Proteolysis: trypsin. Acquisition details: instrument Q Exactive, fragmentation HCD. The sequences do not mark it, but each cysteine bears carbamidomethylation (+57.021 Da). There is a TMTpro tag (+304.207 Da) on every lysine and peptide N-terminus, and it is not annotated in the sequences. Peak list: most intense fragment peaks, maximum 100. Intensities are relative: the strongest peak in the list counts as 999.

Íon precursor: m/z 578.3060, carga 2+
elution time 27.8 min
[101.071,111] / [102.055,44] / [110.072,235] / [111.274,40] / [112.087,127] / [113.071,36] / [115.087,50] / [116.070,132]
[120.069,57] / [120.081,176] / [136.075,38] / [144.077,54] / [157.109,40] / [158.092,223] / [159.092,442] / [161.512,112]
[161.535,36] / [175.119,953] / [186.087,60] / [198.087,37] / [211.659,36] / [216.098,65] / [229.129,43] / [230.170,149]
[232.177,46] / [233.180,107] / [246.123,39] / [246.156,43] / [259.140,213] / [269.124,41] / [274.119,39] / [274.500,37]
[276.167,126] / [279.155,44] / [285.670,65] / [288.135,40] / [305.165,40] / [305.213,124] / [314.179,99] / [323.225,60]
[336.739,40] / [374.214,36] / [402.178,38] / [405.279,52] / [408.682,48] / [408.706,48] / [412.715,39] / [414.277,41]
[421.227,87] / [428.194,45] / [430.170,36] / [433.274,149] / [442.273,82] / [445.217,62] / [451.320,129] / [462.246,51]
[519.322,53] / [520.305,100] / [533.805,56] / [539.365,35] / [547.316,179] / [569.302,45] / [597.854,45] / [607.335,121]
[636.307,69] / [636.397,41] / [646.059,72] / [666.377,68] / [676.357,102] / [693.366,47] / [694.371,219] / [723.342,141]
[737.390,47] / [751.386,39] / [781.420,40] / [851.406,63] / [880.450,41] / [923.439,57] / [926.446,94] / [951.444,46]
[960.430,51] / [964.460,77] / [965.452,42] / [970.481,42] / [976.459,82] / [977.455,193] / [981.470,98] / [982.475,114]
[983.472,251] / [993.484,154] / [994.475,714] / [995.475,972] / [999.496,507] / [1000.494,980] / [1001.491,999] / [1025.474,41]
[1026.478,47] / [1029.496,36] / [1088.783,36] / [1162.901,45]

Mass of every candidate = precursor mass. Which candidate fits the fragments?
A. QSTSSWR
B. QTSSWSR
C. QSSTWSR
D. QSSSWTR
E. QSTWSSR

D, sequence QSSSWTR.

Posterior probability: 99%
Fragment annotation: 175.119 is y1; 276.167 is y2; 462.246 is y3; 636.307 is y5; 723.342 is y6; 433.274 is b1; 520.305 is b2; 607.335 is b3; 694.371 is b4; 880.450 is b5; 157.109 is y1-H2O; 158.092 is y1-NH3; 259.140 is y2-NH3; 445.217 is y3-NH3; 676.357 is b4-H2O; 964.460 is b6-NH3; 405.279 is a1; 666.377 is a4; 569.302 is p-H2O++; 101.071 is Q immonium; 112.087 is R-NH3 immonium; 159.092 is W immonium; 305.213 is whole tag